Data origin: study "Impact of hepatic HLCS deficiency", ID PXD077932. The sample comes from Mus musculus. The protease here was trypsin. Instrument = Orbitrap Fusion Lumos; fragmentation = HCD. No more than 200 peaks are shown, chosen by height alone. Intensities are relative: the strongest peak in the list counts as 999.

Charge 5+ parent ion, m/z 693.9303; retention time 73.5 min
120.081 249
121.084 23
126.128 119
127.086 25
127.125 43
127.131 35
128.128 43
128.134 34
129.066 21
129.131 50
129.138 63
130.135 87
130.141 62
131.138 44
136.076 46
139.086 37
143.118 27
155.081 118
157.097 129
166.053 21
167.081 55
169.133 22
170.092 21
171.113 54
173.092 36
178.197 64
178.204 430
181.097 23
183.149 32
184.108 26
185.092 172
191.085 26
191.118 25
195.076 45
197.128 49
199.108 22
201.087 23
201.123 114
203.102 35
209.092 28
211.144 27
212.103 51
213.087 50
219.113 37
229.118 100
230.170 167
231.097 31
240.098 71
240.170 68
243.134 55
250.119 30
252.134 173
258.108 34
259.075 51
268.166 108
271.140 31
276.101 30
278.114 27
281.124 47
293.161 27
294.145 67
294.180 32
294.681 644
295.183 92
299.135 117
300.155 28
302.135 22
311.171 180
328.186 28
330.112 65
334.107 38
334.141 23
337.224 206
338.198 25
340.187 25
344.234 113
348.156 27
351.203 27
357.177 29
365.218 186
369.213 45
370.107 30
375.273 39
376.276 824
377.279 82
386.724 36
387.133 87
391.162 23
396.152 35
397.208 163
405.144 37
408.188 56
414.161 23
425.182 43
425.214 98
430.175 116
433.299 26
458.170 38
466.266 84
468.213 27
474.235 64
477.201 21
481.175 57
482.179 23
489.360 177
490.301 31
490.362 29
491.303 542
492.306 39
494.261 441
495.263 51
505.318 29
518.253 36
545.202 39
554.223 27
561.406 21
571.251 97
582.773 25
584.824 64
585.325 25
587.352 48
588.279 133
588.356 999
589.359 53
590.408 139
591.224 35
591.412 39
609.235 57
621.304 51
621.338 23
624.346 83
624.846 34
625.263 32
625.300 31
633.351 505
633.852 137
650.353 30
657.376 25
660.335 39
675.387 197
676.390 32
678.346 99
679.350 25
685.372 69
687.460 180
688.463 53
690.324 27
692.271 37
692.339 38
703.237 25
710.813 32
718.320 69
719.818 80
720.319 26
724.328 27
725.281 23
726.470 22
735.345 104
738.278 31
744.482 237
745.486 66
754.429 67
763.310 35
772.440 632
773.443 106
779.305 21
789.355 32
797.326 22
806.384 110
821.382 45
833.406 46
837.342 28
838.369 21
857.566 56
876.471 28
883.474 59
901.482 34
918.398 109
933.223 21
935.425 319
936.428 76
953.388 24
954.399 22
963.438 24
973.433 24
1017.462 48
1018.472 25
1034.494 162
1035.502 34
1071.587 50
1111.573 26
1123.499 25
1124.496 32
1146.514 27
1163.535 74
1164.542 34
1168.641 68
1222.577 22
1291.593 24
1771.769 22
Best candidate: NPVNYFAEVEQM[Oxidation]AFDPSNMPPGIEPSPDK[TMT6plex] - 85%; else NPVNYFAEVEQMAFDPSNM[Oxidation]PPGIEPSPDK[TMT6plex] - 10%
Mods: oxidation on M12 and a TMT 6/10/11-plex tag on K29
Theoretical neutral mass: 3464.6107 Da
Precursor error: +1.3 ppm
Source protein: Catalase (Cat, P24270)
Residues: 321-349
Order not shown by the fragments: N1-P2, M12-D15, P16-M19, G22-I23
Fragment matches, assuming the first:
120.081 imm(F)
121.084 imm(F) iso1
126.128 tag reporter
127.086 int. PG-CO
127.125 tag reporter
127.131 tag reporter
128.128 tag reporter
128.134 tag reporter
129.131 tag reporter
129.138 tag reporter
130.135 tag reporter
130.141 tag reporter
131.138 tag reporter
136.076 imm(Y)
143.118 int. GI-CO
155.081 int. PG
157.097 int. PS-CO
167.081 int. PS-H2O
169.133 int. PV-CO
171.113 int. GI
173.092 int. AE-CO
184.108 a(2)
185.092 int. PS
191.118 int. FA-CO
195.076 b(2)-NH3
197.128 int. PV
201.087 int. AE
201.123 int. EV-CO
212.103 b(2)
213.087 int. DP
219.113 int. FA
229.118 int. EV
230.170 intact tag
240.098 int. EQ-H2O
243.134 int. IE
250.119 int. NY-CO
252.134 int. PPG
258.108 int. EQ
268.166 int. PGI
276.101 int. QM[Oxidation]
278.114 int. NY
281.124 int. PSN-H2O
293.161 b(3)-H2O
294.145 b(3)-NH3
294.681 y(3)++
295.183 y(3)++ iso1
299.135 int. PSN
300.155 int. AEV
311.171 b(3)
334.141 int. AFD
338.198 y(4)++
340.187 int. IEP
348.156 int. FAE
357.177 int. VEQ
365.218 int. PPGI
376.276 y(1)
377.279 y(1) iso1
386.724 y(5)++
387.133 int. EQM[Oxidation]-H2O
397.208 int. PGIE
405.144 int. EQM[Oxidation]
408.188 b(4)-NH3
414.161 int. DPSN
425.182 int. NYF
425.214 b(4)
430.175 int. PSNM
474.235 int. PVNY
481.175 int. M[Oxidation]AFD
482.179 int. M[Oxidation]AFD iso1
491.303 y(2)
492.306 y(2) iso1
494.261 int. PPGIE
495.263 int. PPGIE iso1
571.251 b(5)-NH3
584.824 y(9)++
585.325 y(9)++ iso1
588.279 b(5)
588.356 y(3)
589.359 y(3) iso1
621.304 int. PVNYF
624.346 y(10)-H2O++
624.846 y(10)-H2O++ iso1
633.351 y(10)++
633.852 y(10)++ iso1
657.376 y(4)-H2O
675.387 y(4)
676.390 y(4) iso1
690.324 p-H2O^5
692.339 int. PVNYFA
718.320 b(6)-NH3
735.345 b(6)
754.429 y(5)-H2O
772.440 y(5)
773.443 y(5) iso1
789.355 b(7)-NH3
806.384 b(7)
883.474 y(6)-H2O
901.482 y(6)
918.398 b(8)-NH3
935.425 b(8)
936.428 b(8) iso1
1017.462 b(9)-NH3
1018.472 b(9)-NH3 iso1
1034.494 b(9)
1035.502 b(9) iso1
1071.587 y(8)
1146.514 b(10)-NH3
1163.535 b(10)
1164.542 b(10) iso1
1168.641 y(9)
1291.593 b(11)
1771.769 b(15)